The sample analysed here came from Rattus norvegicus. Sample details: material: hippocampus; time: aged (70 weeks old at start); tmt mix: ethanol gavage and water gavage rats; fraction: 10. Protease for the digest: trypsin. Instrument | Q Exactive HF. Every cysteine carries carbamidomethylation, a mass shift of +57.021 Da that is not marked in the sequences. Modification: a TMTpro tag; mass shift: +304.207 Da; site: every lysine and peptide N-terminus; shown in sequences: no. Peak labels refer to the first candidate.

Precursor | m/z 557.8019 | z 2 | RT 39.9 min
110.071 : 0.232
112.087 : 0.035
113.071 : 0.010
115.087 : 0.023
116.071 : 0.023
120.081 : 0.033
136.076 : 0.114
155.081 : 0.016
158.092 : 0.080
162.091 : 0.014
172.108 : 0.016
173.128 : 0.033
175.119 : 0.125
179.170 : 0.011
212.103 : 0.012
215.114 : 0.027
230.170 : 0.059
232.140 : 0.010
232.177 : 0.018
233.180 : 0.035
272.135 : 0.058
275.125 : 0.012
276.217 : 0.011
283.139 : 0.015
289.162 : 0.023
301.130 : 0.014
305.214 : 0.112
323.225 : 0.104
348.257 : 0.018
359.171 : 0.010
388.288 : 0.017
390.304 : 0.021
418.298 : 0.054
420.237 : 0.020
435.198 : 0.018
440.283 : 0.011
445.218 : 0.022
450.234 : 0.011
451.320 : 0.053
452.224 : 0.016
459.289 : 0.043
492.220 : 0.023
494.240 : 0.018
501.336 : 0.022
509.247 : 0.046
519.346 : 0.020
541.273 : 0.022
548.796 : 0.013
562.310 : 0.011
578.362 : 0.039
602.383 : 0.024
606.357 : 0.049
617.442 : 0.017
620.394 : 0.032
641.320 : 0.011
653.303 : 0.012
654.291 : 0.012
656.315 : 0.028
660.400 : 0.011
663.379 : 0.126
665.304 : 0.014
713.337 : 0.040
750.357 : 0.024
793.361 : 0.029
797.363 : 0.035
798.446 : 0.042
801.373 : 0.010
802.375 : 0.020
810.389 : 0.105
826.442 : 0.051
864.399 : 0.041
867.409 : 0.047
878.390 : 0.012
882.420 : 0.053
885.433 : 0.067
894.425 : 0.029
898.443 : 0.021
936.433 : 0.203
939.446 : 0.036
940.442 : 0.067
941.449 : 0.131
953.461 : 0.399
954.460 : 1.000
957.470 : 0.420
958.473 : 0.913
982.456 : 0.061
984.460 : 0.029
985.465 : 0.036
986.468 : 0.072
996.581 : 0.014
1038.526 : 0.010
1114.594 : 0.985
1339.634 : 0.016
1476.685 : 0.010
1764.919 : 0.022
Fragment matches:
- 175.12: y(1)+ +R
- 232.14: y(2)+ +G
- 289.16: y(3)+ +G
- 452.22: y(4)+ +Y
- 509.25: y(5)+ +G
- 656.32: y(6)+ +F
- 713.34: y(7)+ +G
- 459.29: b(2)+ +PG
- 606.36: b(3)+ +F
- 663.38: b(4)+ +G
- 826.44: b(5)+ +Y
- 158.09: y(1)-NH3+
- 215.11: y(2)-NH3+
- 272.14: y(3)-NH3+
- 435.20: y(4)-NH3+
- 492.22: y(5)-NH3+
- 578.36: a(3)+
- 798.45: a(5)+
- 548.80: precursor-H2O++
- 1114.59: precursor+
- 112.09: immonium R-NH3
- 120.08: immonium F
- 136.08: immonium Y
- 305.21: whole tag
Peptide candidates:
#1 PGFGYGGR: 90%
Modifications: only the fixed ones | Error: +0.1 ppm | Cleavages seen: 7 of 7 | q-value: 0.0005 | From protein: Myelin basic protein (Mbp, P02688) | Protein positions: 147-154 | Order taken from the database: none